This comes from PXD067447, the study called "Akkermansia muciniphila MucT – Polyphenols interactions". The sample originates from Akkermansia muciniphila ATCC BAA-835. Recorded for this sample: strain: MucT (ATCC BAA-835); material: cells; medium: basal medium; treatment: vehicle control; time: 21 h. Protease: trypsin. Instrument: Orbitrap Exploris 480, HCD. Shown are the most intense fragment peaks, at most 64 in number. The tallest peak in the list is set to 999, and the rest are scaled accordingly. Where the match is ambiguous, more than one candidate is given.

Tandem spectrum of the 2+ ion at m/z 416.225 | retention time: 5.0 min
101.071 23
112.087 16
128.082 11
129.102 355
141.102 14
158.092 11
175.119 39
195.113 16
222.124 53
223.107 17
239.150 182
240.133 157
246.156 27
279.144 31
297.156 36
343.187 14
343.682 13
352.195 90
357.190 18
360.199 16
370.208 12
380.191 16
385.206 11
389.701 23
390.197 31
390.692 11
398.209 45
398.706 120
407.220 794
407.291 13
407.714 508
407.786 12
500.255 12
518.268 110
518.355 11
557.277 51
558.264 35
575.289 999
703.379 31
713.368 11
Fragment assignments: 175.12 -> y1 +R | 246.16 -> y2 +A | 360.20 -> y3 +N | 518.27 -> y5 +TG | 575.29 -> y6 +G | 703.38 -> y7 +K | 352.20 -> y7^2 | 158.09 -> y1-NH3 | 500.26 -> y5-H2O | 557.28 -> y6-H2O | 558.26 -> y6-NH3 | 279.14 -> y6-H2O^2 | 343.19 -> y7-H2O^2 | 343.68 -> y7-NH3^2 | 239.15 -> b2-H2O | 240.13 -> b2-NH3 | 297.16 -> b3-NH3 | 101.07 -> a1 | 407.22 -> precursor-H2O^2 | 407.71 -> precursor-NH3^2 | 112.09 -> Imm-R-NH3
Proposed sequence: QKGTGNAR [confident, 99%]
Calculated monoisotopic mass: 830.4359 Da
Explained intensity: 80%
Organism: Akkermansia muciniphila
Observed mass: 830.435 Da
Order not shown by the fragments: T4-G5